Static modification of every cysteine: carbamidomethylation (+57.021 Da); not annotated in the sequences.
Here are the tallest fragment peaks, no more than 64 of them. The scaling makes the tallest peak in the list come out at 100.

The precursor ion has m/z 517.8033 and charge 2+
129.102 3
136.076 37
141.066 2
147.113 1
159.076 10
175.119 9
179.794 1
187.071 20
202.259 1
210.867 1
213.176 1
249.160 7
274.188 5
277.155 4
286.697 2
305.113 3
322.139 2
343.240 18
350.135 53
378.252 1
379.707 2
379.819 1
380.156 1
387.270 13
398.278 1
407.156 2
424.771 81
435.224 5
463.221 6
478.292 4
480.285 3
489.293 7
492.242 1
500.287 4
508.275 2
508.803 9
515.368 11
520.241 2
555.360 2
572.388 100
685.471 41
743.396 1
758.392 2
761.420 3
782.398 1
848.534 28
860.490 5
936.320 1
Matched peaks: 175.119 [y1 +R]; 274.188 [y2 +V]; 387.270 [y3 +L]; 515.368 [y4 +K]; 572.388 [y5 +G]; 286.697 [y5 2+]; 685.471 [y6 +L]; 343.240 [y6 2+]; 848.534 [y7 +Y]; 424.771 [y7 2+]; 489.293 [y8 2+ +E]; 187.071 [b2 +GE]; 350.135 [b3 +Y]; 463.221 [b4 +L]; 520.241 [b5 +G]; 761.420 [b7 +KL]; 860.490 [b8 +V]; 555.360 [y5-NH3]; 480.285 [y8-H2O 2+]; 159.076 [a2]; 322.139 [a3]; 435.224 [a4]; 492.242 [a5]; 508.803 [prec-H2O 2+]; 249.160 [internal-YL-CO]; 277.155 [internal-YL]; 398.278 [internal-GKLV]; 136.076 [immonium Y]
Peptide: GEYLGKLVR - 99%
Molecular formula: C47H79N13O13
Mass error: +0.0 ppm
Cleavages seen: 8 of 8
Precursor neutral mass: 1033.592 Da

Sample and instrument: Sample details: run type: standard. Ions fragmented via HCD. No biological sample was used; the peptides were synthesised.